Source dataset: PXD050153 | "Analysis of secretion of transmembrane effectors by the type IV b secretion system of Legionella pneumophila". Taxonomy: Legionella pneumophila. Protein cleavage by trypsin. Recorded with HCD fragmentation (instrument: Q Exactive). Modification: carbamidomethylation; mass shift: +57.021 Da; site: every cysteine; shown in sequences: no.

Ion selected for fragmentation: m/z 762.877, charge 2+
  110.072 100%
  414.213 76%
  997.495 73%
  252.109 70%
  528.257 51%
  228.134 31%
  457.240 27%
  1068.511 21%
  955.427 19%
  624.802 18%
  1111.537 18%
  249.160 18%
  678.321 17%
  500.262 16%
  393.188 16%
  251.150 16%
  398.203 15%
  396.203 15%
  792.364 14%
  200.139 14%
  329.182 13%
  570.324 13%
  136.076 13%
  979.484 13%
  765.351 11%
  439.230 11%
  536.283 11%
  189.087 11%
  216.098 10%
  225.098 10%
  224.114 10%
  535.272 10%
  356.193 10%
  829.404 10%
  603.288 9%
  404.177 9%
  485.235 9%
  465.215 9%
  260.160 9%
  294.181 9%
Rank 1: YIHNPAGSDIHSTL
Est. probability: 0.99
Elemental formula: C67H101N19O22 | Calculated mass: 1523.7369 Da | Bond coverage: 7 of 13 | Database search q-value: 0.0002 | Source protein: Adenosine monophosphate-protein hydrolase SidD (sidD, Q5ZSQ2) | Position in protein: 476-489 | Protein's organism: Legionella pneumophila | Neutral mass: 1523.739 Da | Order not fixed by the main ion series: Y1-I2, P5-A6, G7-D9, S12-L14
Fragment ions: 457.240 y4; 570.324 y5; 829.404 y8; 997.495 y10; 1111.537 y11; 624.802 y12++; 414.213 b3; 528.257 b4; 955.427 b9; 1068.511 b10; 603.288 b11++; 439.230 y4-H2O; 979.484 y10-H2O; 396.203 b3-H2O; 249.160 a2; 500.262 a4; 189.087 internal ST; 216.098 internal AGS; 224.114 internal HN-CO; 225.098 internal HS; 251.150 internal IH; 252.109 internal HN; 110.072 Imm-H; 136.076 Imm-Y